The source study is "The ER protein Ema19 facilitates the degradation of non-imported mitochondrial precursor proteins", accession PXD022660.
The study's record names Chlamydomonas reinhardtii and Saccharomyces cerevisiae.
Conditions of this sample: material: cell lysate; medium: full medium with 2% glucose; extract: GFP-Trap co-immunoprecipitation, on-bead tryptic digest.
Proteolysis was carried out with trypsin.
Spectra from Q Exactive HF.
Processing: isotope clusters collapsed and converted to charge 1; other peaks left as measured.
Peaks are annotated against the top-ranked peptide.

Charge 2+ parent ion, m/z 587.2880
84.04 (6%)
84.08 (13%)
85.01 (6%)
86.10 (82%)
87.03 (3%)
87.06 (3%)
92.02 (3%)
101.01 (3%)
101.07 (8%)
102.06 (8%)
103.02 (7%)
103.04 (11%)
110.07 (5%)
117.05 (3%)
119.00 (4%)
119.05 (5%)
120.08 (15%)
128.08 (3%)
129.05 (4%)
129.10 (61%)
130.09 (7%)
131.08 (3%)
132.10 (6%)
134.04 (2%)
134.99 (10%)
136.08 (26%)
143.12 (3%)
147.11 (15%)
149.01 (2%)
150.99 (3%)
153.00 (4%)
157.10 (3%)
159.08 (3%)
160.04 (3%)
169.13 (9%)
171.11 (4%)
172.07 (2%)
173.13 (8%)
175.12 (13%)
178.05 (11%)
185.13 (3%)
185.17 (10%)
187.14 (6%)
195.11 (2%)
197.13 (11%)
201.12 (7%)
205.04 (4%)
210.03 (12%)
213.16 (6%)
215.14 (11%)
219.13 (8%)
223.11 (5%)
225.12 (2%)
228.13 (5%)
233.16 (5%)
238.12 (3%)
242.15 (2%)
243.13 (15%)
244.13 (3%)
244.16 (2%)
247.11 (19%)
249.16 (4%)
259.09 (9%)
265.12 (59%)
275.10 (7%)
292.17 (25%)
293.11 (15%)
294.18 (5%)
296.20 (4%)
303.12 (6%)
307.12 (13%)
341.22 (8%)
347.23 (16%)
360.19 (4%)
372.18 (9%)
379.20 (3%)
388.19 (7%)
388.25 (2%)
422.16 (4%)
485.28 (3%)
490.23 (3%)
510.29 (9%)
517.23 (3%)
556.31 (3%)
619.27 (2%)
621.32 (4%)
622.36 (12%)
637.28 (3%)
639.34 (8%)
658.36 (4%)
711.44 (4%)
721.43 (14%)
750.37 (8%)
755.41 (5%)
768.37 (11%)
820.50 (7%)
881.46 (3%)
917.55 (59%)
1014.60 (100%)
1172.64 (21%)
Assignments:
86.10	L/I immonium
265.12	a2
136.08	Y immonium
347.23	y3
293.11	b2
84.08	K-NH3 immonium
768.37	y6
510.29	y4
372.18	LEE internal
219.13	y2
750.37	y6-H2O
639.34	y5
102.06	a1
388.19	b3-H2O
201.12	y2-H2O
275.10	b2-H2O
84.04	E-H2O immonium
132.10	y1
621.32	y5-H2O
422.16	EEY internal
881.46	y7
379.20	YKS internal
517.23	b4-H2O
Ranked matches:
  EYLEEYKSL, probability 0.98
Monoisotopic mass: 1172.5601 Da
Explained intensity: 31%
Bonds covered: 7 of 8
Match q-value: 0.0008
Protein: Large ribosomal subunit protein uL10 (RPP0, P05317)
Protein positions: 17-25
Protein's organism: Saccharomyces cerevisiae
Neutral mass: 1172.561 Da